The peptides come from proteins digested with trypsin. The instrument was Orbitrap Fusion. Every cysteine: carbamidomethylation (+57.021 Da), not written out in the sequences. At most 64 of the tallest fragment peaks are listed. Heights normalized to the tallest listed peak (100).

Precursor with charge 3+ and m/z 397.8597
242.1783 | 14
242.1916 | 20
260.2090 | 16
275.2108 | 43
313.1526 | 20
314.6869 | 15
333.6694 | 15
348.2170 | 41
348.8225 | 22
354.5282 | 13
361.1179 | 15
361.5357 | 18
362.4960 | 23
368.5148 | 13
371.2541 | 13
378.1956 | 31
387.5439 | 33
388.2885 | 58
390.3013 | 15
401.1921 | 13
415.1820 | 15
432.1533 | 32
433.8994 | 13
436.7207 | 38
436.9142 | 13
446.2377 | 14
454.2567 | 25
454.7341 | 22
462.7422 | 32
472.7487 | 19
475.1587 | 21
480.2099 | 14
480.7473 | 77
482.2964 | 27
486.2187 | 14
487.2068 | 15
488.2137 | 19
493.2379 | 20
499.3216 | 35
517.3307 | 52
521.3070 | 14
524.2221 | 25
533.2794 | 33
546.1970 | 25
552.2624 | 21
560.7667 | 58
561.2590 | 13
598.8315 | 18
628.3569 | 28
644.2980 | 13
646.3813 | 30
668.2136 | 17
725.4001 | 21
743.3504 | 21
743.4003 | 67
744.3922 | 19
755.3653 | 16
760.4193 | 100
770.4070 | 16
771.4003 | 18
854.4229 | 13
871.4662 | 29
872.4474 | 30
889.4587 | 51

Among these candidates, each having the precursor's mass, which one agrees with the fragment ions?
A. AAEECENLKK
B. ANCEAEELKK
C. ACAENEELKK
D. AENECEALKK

C. For the b and y ions, the match counts are 3 for A, 7 for B, 10 for C and 3 for D.

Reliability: 99%
Assignments: 760.4193 = y6; 480.7473 = y8++; 743.4003 = y6-NH3; 388.2885 = y3; 560.7667 = y9++; 517.3307 = y4; 889.4587 = y7; 275.2108 = y2; 436.7207 = y7-NH3++; 499.3216 = y4-H2O; 432.1533 = b4; 872.4474 = y7-NH3; 646.3813 = y5; 871.4662 = y7-H2O; 628.3569 = y5-H2O; 546.1970 = b5; 475.1587 = internal-CAEN; 552.2624 = y9-NH3++; 361.1179 = internal-CAE; 314.6869 = y5-H2O++; 486.2187 = internal-NEEL